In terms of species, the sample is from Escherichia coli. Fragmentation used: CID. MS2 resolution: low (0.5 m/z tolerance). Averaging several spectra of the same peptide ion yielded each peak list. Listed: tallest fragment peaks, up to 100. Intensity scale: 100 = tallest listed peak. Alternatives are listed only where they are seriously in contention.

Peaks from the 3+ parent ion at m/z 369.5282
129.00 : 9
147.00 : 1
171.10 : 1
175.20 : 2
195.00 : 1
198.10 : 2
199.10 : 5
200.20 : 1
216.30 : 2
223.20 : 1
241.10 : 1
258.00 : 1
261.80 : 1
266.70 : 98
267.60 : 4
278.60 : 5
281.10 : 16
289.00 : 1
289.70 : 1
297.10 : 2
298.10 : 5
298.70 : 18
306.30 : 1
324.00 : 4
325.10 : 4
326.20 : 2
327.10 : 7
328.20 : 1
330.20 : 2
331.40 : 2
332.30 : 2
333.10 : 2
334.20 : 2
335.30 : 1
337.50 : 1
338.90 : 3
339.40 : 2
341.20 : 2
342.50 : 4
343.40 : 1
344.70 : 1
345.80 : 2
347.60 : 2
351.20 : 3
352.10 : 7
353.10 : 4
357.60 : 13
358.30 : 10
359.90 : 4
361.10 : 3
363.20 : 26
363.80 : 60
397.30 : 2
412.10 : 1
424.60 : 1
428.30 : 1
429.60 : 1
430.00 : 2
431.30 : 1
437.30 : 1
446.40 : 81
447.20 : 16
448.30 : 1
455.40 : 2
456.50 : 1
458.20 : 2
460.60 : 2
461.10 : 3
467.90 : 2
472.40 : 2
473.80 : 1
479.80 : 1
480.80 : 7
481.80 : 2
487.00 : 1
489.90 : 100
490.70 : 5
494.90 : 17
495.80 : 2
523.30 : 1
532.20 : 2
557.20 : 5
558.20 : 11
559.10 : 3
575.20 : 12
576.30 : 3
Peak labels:
mz,ion
175.20,y1 +R
532.20,y5
266.70,y5++
446.40,y8++ +PFD
489.90,y9++ +S
575.20,b5
198.10,b2-H2O
199.10,b2-NH3
363.80,p-H2O+++
576.30,b5 13C
Assignment: KSPFDSGGRR
Chance of being right: 99%
Modifications: none; Elemental formula: C46H75N17O15; Bonds covered: 4 of 9; Source protein: Peptide chain release factor RF2 (prfB, P07012); Residues: 204-213; Protein's organism: Escherichia coli; Residues whose order the peaks leave open: P3-D5, S6-R9